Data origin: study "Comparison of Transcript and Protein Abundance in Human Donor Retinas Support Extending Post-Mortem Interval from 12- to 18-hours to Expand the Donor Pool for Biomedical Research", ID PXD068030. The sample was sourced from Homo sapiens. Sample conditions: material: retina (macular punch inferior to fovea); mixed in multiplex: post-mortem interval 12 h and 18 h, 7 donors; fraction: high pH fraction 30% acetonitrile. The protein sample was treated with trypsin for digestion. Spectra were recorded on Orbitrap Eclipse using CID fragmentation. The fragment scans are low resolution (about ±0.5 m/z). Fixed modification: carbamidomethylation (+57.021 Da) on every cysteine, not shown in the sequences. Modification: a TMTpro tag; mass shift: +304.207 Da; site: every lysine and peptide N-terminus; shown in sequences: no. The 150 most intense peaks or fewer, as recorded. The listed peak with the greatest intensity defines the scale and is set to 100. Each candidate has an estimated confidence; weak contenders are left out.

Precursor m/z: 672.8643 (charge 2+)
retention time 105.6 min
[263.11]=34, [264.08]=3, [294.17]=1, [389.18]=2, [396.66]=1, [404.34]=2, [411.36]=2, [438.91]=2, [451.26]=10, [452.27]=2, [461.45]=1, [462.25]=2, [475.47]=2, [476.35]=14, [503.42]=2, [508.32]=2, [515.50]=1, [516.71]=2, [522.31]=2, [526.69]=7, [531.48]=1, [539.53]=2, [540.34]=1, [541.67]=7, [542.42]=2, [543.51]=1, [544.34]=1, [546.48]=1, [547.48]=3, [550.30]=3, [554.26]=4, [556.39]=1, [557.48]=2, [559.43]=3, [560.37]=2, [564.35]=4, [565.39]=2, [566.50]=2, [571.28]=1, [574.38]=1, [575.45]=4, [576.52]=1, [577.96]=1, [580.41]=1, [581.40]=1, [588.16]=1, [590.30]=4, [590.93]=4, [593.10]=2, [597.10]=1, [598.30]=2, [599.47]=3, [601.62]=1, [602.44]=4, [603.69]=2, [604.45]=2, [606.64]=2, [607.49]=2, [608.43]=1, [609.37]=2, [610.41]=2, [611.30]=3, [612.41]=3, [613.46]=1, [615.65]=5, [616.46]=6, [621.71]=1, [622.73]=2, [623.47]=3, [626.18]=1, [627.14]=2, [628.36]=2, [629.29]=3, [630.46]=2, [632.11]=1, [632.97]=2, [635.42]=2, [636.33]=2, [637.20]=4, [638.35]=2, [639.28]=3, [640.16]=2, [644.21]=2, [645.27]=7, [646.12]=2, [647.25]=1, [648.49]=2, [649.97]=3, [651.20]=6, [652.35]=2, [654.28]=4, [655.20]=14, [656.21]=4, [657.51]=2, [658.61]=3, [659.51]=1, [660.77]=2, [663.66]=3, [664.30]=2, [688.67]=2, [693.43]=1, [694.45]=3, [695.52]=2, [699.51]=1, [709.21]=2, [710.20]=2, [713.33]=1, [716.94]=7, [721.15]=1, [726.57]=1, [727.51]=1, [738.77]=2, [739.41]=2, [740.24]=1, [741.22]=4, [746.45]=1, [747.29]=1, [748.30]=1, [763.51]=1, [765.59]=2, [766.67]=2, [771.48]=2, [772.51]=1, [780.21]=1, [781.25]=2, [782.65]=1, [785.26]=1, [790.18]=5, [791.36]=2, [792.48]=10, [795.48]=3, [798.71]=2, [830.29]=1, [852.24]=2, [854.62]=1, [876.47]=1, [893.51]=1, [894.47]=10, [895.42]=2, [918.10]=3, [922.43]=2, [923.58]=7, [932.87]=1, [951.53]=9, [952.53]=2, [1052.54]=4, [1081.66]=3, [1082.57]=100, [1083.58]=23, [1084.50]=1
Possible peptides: {"FEITVGMPF": "almost certain"}
Calculated mass: 1343.7120 Da | Precursor error: +1.5 ppm | Neutral mass: 1343.714 Da | Cleavage: one end was not made by the enzyme | Order not fixed by the main ion series: E2-I3, P8-F9
Annotated peaks: y2 at 263.11; y4 at 451.26; b1 at 452.27; y5 at 550.30; b3 at 694.45; b3 isotope at 695.52; b4 at 795.48; b5 at 894.47; b5 isotope at 895.42; a6 at 923.58; b6 at 951.53; b6 isotope at 952.53; b7 at 1082.57; b7 isotope at 1083.58